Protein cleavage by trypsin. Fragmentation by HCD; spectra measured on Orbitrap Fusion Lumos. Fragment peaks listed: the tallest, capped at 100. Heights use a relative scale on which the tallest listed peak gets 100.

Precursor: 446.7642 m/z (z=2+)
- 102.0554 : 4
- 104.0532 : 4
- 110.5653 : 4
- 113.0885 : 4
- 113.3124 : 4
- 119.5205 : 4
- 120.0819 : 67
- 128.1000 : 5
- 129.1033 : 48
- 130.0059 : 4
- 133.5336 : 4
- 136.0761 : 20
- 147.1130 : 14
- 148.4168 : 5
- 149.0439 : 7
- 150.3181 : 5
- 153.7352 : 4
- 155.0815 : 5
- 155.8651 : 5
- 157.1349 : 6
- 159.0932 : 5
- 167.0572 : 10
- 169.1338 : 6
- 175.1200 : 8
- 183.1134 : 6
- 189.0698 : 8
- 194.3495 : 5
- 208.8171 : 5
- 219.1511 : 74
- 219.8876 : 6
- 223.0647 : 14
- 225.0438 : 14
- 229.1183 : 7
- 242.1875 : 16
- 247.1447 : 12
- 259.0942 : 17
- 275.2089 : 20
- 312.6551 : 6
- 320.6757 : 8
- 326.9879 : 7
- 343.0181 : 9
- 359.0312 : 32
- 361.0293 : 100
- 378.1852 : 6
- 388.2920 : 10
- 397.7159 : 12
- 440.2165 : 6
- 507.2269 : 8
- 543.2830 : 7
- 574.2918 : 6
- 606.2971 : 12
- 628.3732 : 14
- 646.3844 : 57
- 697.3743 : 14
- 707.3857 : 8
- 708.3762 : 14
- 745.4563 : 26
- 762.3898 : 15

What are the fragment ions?
  147.1130 y1+ +K
  275.2089 y2+ +K
  388.2920 y3+ +L
  646.3844 y5+ +EE
  745.4563 y6+ +V
  247.1447 b2+ +FV
  129.1033 y1-H2O+
  628.3732 y5-H2O+
  219.1511 a2+
  102.0554 E immonium
  120.0819 F immonium

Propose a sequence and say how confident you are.
FVEELKK [0.90]

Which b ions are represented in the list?
b2.